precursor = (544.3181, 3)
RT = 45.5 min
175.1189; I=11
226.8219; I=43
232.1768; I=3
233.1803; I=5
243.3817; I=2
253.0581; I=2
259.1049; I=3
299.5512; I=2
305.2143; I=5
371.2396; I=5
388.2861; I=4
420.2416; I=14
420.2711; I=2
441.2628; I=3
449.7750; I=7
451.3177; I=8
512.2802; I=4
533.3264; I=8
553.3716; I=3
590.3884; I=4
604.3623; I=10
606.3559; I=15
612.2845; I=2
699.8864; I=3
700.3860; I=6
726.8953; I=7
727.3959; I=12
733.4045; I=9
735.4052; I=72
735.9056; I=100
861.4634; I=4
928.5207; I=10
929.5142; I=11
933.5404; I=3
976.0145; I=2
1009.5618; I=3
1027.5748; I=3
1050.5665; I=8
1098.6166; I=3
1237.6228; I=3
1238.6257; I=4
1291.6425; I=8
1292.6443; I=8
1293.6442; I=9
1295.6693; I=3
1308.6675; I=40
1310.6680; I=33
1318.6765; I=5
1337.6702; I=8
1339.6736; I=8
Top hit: (+304.21)-DIAEQYK(+304.21)R (99%)
Modifications: a TMTpro tag on the N-terminus and a TMTpro tag on K7 | Theoretical neutral mass: 1629.9336 Da | Cleavages seen: 6 of 7 | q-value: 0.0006 | Neutral mass: 1629.932 Da | Order not fixed by the main ion series: Y6-K7
Labelled peaks:
175.1189; I=11 [y1]
226.8219; I=43 [?]
232.1768; I=3 [?]
233.1803; I=5 [?]
243.3817; I=2 [?]
253.0581; I=2 [?]
259.1049; I=3 [?]
299.5512; I=2 [?]
305.2143; I=5 [tag ion]
371.2396; I=5 [?]
388.2861; I=4 [?]
420.2416; I=14 [b1]
420.2711; I=2 [?]
441.2628; I=3 [y4-NH3++]
449.7750; I=7 [y4++]
451.3177; I=8 [?]
512.2802; I=4 [?]
533.3264; I=8 [b2]
553.3716; I=3 [?]
590.3884; I=4 [y2-NH3]
604.3623; I=10 [b3]
606.3559; I=15 [y7++]
612.2845; I=2 [?]
699.8864; I=3 [?]
700.3860; I=6 [?]
726.8953; I=7 [?]
727.3959; I=12 [?]
733.4045; I=9 [b4]
735.4052; I=72 [?]
735.9056; I=100 [?]
861.4634; I=4 [b5]
928.5207; I=10 [?]
929.5142; I=11 [?]
933.5404; I=3 [?]
976.0145; I=2 [?]
1009.5618; I=3 [?]
1027.5748; I=3 [?]
1050.5665; I=8 [?]
1098.6166; I=3 [y6]
1237.6228; I=3 [?]
1238.6257; I=4 [?]
1291.6425; I=8 [?]
1292.6443; I=8 [?]
1293.6442; I=9 [?]
1295.6693; I=3 [?]
1308.6675; I=40 [?]
1310.6680; I=33 [?]
1318.6765; I=5 [?]
1337.6702; I=8 [?]
1339.6736; I=8 [?]

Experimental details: Proteins were digested with trypsin. The instrument used was Orbitrap Fusion Lumos.